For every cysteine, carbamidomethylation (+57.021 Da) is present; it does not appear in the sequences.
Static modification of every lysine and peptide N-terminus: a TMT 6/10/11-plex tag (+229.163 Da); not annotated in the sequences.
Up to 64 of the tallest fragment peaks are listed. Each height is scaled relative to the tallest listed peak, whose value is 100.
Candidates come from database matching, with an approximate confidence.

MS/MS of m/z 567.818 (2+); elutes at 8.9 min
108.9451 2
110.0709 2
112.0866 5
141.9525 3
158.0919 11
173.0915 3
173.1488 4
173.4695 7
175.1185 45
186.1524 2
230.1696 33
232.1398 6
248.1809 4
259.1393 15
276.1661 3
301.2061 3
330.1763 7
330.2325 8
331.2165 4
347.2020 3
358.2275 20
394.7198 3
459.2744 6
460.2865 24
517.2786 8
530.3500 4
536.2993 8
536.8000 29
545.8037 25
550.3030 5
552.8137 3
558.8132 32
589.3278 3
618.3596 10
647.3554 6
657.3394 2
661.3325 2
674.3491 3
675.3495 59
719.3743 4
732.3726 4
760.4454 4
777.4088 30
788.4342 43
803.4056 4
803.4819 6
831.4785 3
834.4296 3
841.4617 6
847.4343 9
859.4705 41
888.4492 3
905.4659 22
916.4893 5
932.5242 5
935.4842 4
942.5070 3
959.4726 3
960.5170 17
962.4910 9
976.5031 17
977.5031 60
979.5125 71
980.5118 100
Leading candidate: QTSELATR
Confidence: 0.99
PTMs: only the fixed ones; Formula: C44[13C]4H84N13[15N]O17; Monoisotopic mass: 1133.6243 Da; Bonds covered: 7 of 7; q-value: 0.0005; Protein's organism: Chaetomium thermophilum; Neutral mass: 1133.621 Da; Order taken from the database: none
What each peak is: y(1) at 175.1185 | y(2) at 276.1661 | y(3) at 347.2020 | y(4) at 460.2865 | y(5) at 589.3278 | y(7) at 777.4088 | b(1) at 358.2275 | b(2) at 459.2744 | b(4) at 675.3495 | b(5) at 788.4342 | b(6) at 859.4705 | b(7) at 960.5170 | y(1)-NH3 at 158.0919 | y(2)-NH3 at 259.1393 | y(3)-NH3 at 330.1763 | b(4)-H2O at 657.3394 | b(6)-H2O at 841.4617 | b(7)-H2O at 942.5070 | a(1) at 330.2325 | a(4) at 647.3554 | a(6) at 831.4785 | a(7) at 932.5242 | parent-H2O 2+ at 558.8132 | internal-AT at 173.0915 | imm. R-NH3 at 112.0866 | tag ion at 230.1696

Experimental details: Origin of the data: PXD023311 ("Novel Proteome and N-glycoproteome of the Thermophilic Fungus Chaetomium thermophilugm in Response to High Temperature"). The analysed material came from Thermochaetoides thermophila. The protease used was trypsin. Measured on Q Exactive Plus (HCD).